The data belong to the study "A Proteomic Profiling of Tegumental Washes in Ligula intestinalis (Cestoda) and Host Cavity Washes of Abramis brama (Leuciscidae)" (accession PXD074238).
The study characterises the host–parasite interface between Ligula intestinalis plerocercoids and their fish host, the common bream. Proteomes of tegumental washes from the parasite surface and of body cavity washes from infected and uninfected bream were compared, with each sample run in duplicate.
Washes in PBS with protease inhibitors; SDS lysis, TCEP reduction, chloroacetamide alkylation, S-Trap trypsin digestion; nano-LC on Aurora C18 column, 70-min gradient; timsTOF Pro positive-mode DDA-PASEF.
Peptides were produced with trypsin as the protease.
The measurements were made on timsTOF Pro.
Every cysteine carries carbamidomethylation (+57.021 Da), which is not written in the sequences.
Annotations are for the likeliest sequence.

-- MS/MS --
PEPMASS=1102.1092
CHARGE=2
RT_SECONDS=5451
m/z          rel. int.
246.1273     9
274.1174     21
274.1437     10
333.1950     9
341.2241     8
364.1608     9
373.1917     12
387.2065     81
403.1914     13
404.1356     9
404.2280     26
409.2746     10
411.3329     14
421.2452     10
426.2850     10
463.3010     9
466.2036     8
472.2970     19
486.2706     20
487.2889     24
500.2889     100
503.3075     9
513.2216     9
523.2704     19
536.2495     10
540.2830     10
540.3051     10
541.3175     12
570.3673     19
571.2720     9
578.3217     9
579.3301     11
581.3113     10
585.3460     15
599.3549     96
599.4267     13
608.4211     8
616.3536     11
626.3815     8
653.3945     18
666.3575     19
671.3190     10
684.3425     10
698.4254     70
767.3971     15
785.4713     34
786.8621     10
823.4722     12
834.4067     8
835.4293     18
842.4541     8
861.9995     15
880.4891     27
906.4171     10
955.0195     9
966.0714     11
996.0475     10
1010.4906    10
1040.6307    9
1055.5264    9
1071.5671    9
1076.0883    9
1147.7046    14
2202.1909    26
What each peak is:
y2 333.1950
y3 404.2280
y4 503.3075
y5 666.3575
y6 767.3971
y7 880.4891
b2 274.1174
b3 387.2065
b4 500.2889
b5 599.3549
b6 698.4254
b7 785.4713
y4-NH3 486.2706
a2 246.1273
a4 472.2970
Putative IDs:
* CILLVVSNPVDILTYVAWK - 0.99
Mods: only the fixed ones; Elemental formula: C104H167N23O27S; Theoretical neutral mass: 2202.2122 Da; Explained intensity: 49%; Cleavages seen: 12 of 18; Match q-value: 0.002; Residues whose order the peaks leave open: C1-I2, N8-I12, W18-K19